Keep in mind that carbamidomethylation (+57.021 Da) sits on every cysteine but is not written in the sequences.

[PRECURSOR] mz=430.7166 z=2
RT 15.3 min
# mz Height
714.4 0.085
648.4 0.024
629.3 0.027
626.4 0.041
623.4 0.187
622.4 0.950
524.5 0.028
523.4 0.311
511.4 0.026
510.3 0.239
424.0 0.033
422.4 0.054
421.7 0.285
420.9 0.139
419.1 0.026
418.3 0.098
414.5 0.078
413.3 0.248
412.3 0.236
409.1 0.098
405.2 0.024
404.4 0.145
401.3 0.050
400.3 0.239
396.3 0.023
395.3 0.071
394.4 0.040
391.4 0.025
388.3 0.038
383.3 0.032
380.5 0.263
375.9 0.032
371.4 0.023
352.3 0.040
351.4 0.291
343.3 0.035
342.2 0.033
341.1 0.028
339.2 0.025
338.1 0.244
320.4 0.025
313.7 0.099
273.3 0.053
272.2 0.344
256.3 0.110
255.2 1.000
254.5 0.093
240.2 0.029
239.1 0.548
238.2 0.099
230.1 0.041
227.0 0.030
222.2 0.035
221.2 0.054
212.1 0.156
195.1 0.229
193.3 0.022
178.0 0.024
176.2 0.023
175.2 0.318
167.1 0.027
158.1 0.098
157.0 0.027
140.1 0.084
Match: THVGDGFK
Chance of being right: 0.99
Molecular formula: C38H57N11O12 | Calculated mass: 859.4188 Da | Share of listed intensity explained: 43% | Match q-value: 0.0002 | Measured neutral mass: 859.419 Da | Residues whose order the peaks leave open: G6-F7
Fragment assignments:
622.4  y6
239.1  b2
523.4  y5
351.4  y3
421.7  precursor-H2O++
380.5  y7++
338.1  b3
510.3  b5
623.4  y6 isotope
714.4  b7
395.3  b4
221.2  b2-H2O
352.3  y3 isotope
524.5  y5 isotope
511.4  b5 isotope
396.3  b4 isotope

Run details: Sampled organism(s): Verticillium longisporum. Enzyme used for proteolysis: trypsin. Acquisition details: instrument LTQ Orbitrap Velos, fragmentation CID. Expect fragment mass errors of up to 0.5 m/z.